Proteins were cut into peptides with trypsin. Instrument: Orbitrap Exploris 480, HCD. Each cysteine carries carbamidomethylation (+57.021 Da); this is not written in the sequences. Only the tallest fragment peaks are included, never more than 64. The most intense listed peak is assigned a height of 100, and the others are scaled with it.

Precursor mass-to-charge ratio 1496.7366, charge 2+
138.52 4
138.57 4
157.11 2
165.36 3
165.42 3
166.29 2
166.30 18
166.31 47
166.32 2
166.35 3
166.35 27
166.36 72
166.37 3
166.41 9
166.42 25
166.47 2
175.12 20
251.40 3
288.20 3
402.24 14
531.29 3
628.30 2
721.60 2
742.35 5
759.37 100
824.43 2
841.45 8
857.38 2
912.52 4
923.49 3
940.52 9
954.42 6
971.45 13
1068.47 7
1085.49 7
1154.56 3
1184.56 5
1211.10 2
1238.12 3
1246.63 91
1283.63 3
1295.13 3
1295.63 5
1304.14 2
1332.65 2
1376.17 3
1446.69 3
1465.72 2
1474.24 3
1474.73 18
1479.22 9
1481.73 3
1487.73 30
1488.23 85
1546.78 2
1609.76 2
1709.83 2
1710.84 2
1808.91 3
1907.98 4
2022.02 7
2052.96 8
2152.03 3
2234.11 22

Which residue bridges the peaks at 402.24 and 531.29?
The match is glutamate (E): gap 129.05, residue mass 129.04.

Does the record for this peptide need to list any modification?
No, there is none to report.

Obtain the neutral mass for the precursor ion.
2991.459 Da, from (m/z − 1.00728) × 2.

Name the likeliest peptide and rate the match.
LQSGDALRVPSGTTYYVVNPDNNENLR (confidence 99%)

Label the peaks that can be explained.
759.37 [y6], 1246.63 [y22²⁺], 1488.23 [parent-NH3²⁺], 1487.73 [parent-H2O²⁺], 2234.11 [b21], 175.12 [y1], 402.24 [y3], 971.45 [y8], 940.52 [b9], 2052.96 [y18], 841.45 [b8], 2022.02 [b19], 1068.47 [y9-NH3], 1085.49 [y9], 954.42 [y8-NH3], 742.35 [y6-NH3], 1295.63 [y23-NH3²⁺], 1184.56 [y10], 1907.98 [b18], 912.52 [a9], 288.20 [y2], 1283.63 [y11], 1238.12 [y22-NH3²⁺], 923.49 [b9-NH3], 1376.17 [y25²⁺], 1154.56 [y20²⁺], 2152.03 [y19], 531.29 [y4], 1808.91 [b17], 1295.13 [y23-H2O²⁺], 1446.69 [y12], 1710.84 [b16 isotope], 157.11 [y1-H2O], 824.43 [b8-NH3], 1211.10 [y21²⁺], 1304.14 [y23²⁺], 1609.76 [y13], 1332.65 [y24²⁺], 1546.78 [b15], 1709.83 [b16], 628.30 [y5-NH3], 857.38 [y7-NH3]

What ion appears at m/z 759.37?
The ion y6 gives the peak at m/z 759.37; it corresponds to the last 6 residues (NNENLR), charge 1+.

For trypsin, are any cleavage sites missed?
Yes, 1; the enzyme did not cut after R8.

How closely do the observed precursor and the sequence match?
Calculation gives m/z 1496.7416, hence an error of -3.3 ppm.

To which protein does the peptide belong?
Beta-conglycinin alpha subunit 1 (CG-3, P0DO16, Glycine max), residues 279 to 305; it is shared, with other genes numbering 5.